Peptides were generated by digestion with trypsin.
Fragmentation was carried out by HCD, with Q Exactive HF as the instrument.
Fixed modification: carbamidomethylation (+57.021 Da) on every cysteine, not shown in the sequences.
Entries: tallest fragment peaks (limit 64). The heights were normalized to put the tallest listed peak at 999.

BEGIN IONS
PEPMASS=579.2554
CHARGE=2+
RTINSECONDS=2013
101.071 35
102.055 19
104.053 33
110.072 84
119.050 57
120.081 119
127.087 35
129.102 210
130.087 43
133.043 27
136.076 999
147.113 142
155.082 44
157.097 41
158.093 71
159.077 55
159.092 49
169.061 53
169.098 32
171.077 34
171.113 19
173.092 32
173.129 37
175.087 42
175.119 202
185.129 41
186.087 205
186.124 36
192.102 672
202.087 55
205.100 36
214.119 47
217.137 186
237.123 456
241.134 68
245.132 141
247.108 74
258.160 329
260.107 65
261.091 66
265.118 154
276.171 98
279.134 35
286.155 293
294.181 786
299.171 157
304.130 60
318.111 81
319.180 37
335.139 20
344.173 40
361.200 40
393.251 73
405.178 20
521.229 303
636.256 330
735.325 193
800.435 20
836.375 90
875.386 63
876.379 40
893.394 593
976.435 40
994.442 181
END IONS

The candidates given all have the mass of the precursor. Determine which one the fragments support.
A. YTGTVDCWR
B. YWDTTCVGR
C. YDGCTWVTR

YTGTVDCWR, candidate A.

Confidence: confident
Explained peaks: immonium C(cam) (133.04), immonium Y (136.08), y1-NH3+ (158.09), int. TG (159.08), immonium W (159.09), y1+ (175.12), a2+ (237.12), b2-H2O+ (247.11), b2+ (265.12), b3-H2O+ (304.13), y2-NH3+ (344.17), y2+ (361.20), b4-H2O+ (405.18), y3+ (521.23), y4+ (636.26), y5+ (735.33), y6+ (836.38), y7-H2O+ (875.39), y7+ (893.39), y8-H2O+ (976.44), y8+ (994.44)